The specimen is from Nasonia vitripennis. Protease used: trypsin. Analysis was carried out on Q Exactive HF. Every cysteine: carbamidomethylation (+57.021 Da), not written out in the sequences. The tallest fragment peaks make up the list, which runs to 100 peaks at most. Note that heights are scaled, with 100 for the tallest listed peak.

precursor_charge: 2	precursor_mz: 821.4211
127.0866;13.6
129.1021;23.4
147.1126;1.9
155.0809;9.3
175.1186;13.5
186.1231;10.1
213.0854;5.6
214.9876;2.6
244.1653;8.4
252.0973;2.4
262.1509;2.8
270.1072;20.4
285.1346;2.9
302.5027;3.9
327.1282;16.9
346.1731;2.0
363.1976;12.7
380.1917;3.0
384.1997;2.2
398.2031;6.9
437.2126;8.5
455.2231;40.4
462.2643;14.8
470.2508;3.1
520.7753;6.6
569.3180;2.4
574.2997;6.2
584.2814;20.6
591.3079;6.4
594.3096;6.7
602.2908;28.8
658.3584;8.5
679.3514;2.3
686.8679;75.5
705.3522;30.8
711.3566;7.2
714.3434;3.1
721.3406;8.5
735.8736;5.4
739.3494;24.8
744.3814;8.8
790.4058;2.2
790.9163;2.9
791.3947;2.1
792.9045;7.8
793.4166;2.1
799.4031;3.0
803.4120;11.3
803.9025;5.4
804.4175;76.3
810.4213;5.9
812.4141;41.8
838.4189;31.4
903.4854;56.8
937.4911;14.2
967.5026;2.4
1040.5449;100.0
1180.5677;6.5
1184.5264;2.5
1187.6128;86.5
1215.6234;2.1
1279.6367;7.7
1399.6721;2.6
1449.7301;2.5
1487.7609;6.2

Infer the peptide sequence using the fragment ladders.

The precursor at m/z 821.4211 with charge 2+ has a neutral mass of 1640.828 Da.

With water plus a proton (19.018) as the starting point, the y ladder from the C-terminus reads:
y1 175.1186: +156.1008 = R
y2 262.1509: +87.0323 = S
y3 363.1976: +101.0467 = T
y4 462.2643: +99.0667 = V
y5 591.3079: +129.0436 = E
y6 705.3522: +114.0443 = N
y7 804.4175: +99.0653 = V
y8 903.4854: +99.0679 = V
y9 1040.5449: +137.0595 = H
y10 1187.6128: +147.0679 = F
y 1487.7609: +300.1481 = a stretch of undetermined residues
MH+ minus the last y ion: 154.07 = a mass that would fit G + P

Reading from the N-terminal end, the b series starts at a proton (1.007):
b2 155.0809: +154.0736 = a mass that would fit G + P
b3 270.1072: +115.0263 = D
b4 327.1282: +57.0210 = G
b5 455.2231: +128.0949 = K
b6 602.2908: +147.0677 = F
b7 739.3494: +137.0586 = H
b8 838.4189: +99.0695 = V
b9 937.4911: +99.0722 = V
b11 1180.5677: +243.0766 = a mass that would fit D + Q, or E + N
b12 1279.6367: +99.0690 = V
Mass difference, last b ion to MH+ minus H2O: 344.19 = a stretch of undetermined residues

Combined: [154.0736 Da]DGKFHVVNEVTSR. These steps give only the mass of each gap.

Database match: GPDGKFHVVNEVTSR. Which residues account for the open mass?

154.0736 Da is GP, whose residues add up to 154.074.
Calculated mass 1640.827 Da; observed 1640.828 Da.

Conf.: 0.99
Marked peaks: 127.0866 = a2+; 155.0809 = b2+; 175.1186 = y1+; 186.1231 = internal GK; 213.0854 = internal PD; 252.0973 = b3-H2O+; 262.1509 = y2+; 270.1072 = b3+; 285.1346 = internal FH; 327.1282 = b4+; 346.1731 = y3-NH3+; 363.1976 = y3+; 384.1997 = internal FHV; 398.2031 = internal PDGK; 437.2126 = b5-H2O+; 455.2231 = b5+; 462.2643 = y4+; 470.2508 = internal GKFH; 520.7753 = y9++; 574.2997 = a6+; 584.2814 = b6-H2O+; 591.3079 = y5+; 594.3096 = y10++; 602.2908 = b6+; 658.3584 = y11++; 686.8679 = y12++; 705.3522 = y6+; 711.3566 = a7+; 721.3406 = b7-H2O+; 735.8736 = y13-NH3++; 739.3494 = b7+; 744.3814 = y13++; 792.9045 = y14++; 804.4175 = y7+; 810.4213 = a8+; 812.4141 = precursor-H2O++; 838.4189 = b8+; 903.4854 = y8+; 937.4911 = b9+; 1040.5449 = y9+; 1180.5677 = b11+; 1187.6128 = y10+; 1279.6367 = b12+; 1487.7609 = y13+